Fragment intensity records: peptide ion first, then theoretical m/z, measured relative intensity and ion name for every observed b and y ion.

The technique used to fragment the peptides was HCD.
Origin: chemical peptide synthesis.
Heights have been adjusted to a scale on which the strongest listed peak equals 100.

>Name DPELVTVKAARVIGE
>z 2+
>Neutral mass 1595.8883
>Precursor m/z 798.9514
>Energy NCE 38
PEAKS
148.060;3 y_1
205.082;1 y_2
213.087;24 b_2
342.130;100 b_3
422.256;3 y_8(2+)
455.214;29 b_4
522.314;4 y_10(2+)
554.282;8 b_5
571.848;2 y_11(2+)
573.336;4 y_5
590.838;2 b_11(2+)
628.390;2 y_12(2+)
644.373;9 y_6
655.330;3 b_6
715.410;27 y_7
741.438;3 y_14(2+)
843.505;36 y_8
942.573;25 y_9
1043.621;70 y_10
1142.689;37 y_11
1255.773;11 y_12
1384.816;5 y_13
$$$$

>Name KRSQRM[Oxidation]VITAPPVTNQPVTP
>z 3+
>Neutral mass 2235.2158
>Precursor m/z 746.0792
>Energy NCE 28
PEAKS
116.071;25 y_1
217.118;35 y_2
413.239;11 y_4
594.338;9 b_10(2+)
740.924;32 b_13(2+)
791.448;11 b_14(2+)
848.470;17 b_15(2+)
912.499;100 b_16(2+)
1010.560;23 b_18(2+)
1061.083;12 b_19(2+)
$$$$

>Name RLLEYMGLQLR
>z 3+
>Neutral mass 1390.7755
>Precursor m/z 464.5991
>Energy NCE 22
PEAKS
175.119;2 y_1
208.634;3 y_3(2+)
265.176;4 y_4(2+)
288.203;6 y_2
293.687;7 y_5(2+)
338.195;3 b_5(2+)
359.207;12 y_6(2+)
383.277;3 b_3
403.715;2 b_6(2+)
416.262;32 y_3
432.226;6 b_7(2+)
440.739;2 y_7(2+)
488.768;1 b_8(2+)
512.319;30 b_4
529.346;13 y_4
586.367;100 y_5
675.382;87 b_5
717.408;14 y_6
806.423;11 b_6
863.444;16 b_7
880.471;1 y_7
976.528;2 b_8
$$$$

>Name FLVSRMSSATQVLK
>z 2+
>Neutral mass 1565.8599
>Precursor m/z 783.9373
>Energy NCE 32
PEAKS
147.113;100 y_1
260.197;65 y_2
261.160;29 b_2
359.265;18 y_3
540.779;12 b_10(2+)
604.808;29 b_11(2+)
821.434;12 b_7
908.466;18 b_8
979.503;29 b_9
1080.551;35 b_10
1208.609;65 b_11
1307.678;53 b_12
1420.762;41 b_13
$$$$

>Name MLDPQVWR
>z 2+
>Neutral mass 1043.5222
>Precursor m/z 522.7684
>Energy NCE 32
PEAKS
175.119;6 y_1
245.132;14 b_2
343.193;25 y_5(2+)
360.159;12 b_3
361.198;5 y_2
400.706;3 y_6(2+)
460.267;6 y_3
588.325;6 y_4
685.378;100 y_5
800.405;31 y_6
$$$$

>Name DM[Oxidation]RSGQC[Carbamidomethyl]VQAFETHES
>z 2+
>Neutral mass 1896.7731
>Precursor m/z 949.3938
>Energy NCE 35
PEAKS
106.050;1 y_1
235.092;3 y_2
263.070;3 b_2
372.151;100 y_3
419.171;5 b_3
473.199;43 y_4
475.695;6 b_8(2+)
506.203;2 b_4
539.724;11 b_9(2+)
563.224;3 b_5
575.242;15 b_10(2+)
602.242;15 y_5
648.777;3 b_11(2+)
691.283;6 b_6
713.298;3 b_12(2+)
749.310;13 y_6
763.822;1 b_13(2+)
818.363;8 y_14(2+)
820.347;12 y_7
832.351;6 b_14(2+)
896.872;9 b_15(2+)
948.406;5 y_8
950.382;21 b_8
1047.474;2 y_9
1078.440;7 b_9
1149.478;7 b_10
1207.505;2 y_10
1296.546;3 b_11
1425.589;2 b_12
$$$$

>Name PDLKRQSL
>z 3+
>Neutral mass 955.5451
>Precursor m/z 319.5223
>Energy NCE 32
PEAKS
132.102;30 y_1
213.087;45 b_2
219.134;10 y_2
305.687;5 b_5(2+)
316.198;35 y_5(2+)
326.171;5 b_3
372.740;18 y_6(2+)
430.253;7 y_7(2+)
503.294;37 y_4
631.389;100 y_5
$$$$

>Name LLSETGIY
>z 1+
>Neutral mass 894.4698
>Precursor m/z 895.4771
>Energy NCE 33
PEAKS
182.081;26 y_1
227.175;100 b_2
295.165;43 y_2
314.207;51 b_3
453.234;19 y_4
601.319;85 b_6
714.403;23 b_7
$$$$

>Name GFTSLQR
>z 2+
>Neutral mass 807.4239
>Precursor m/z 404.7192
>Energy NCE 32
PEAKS
175.119;29 y_1
205.097;24 b_2
252.150;1 y_4(2+)
303.178;22 y_2
306.145;4 b_3
416.262;35 y_3
503.294;69 y_4
604.341;100 y_5
$$$$